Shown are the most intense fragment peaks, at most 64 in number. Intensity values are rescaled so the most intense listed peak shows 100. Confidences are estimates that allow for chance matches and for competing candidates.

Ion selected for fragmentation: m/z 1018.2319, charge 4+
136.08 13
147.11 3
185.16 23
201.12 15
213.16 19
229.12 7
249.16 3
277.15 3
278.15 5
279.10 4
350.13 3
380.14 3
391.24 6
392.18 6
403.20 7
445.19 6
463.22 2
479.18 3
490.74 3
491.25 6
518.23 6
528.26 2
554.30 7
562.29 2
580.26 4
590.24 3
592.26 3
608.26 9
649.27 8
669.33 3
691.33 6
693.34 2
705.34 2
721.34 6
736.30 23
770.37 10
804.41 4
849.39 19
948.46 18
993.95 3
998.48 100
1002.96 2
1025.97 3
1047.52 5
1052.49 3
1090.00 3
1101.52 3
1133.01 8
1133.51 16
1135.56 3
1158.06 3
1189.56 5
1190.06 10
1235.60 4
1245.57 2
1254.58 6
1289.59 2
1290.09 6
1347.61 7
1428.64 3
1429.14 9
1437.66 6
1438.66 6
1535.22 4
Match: (carb)-NDEIN(deam)FLKVLYDAELSQMQTHVSDTSVVLSMDNNR
Posterior probability: 25%
Lower-ranked matches: (carb)-N(deam)DEINFLKVLYDAELSQMQTHVSDTSVVLSMDNNR (25%); (carb)-NDEINFLKVLYDAELSQMQ(deam)THVSDTSVVLSMDNNR (15%); (carb)-NDEINFLKVLYDAELSQ(deam)MQTHVSDTSVVLSMDNNR (15%)
The site of the modification is ambiguous.
Ion assignments (best match):
m/z 403.20: y3
m/z 518.23: y4
m/z 649.27: y5
m/z 736.30: y6
m/z 849.39: y7
m/z 948.46: y8
m/z 1047.52: y9
m/z 1235.60: y11
m/z 1437.66: y13
m/z 721.34: y19^3
m/z 1190.06: b20-H2O^2
m/z 350.13: internal YDA
m/z 392.18: internal LYD
m/z 463.22: internal LYDA
m/z 479.18: internal YDAE
m/z 491.25: internal VLYD
m/z 136.08: immonium Y
m/z 1438.66: y13 isotope

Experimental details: The sample material stems from Homo sapiens. Sample conditions: material: saliva; clinical group: healthy; fraction: 8. The data were collected using HCD fragmentation.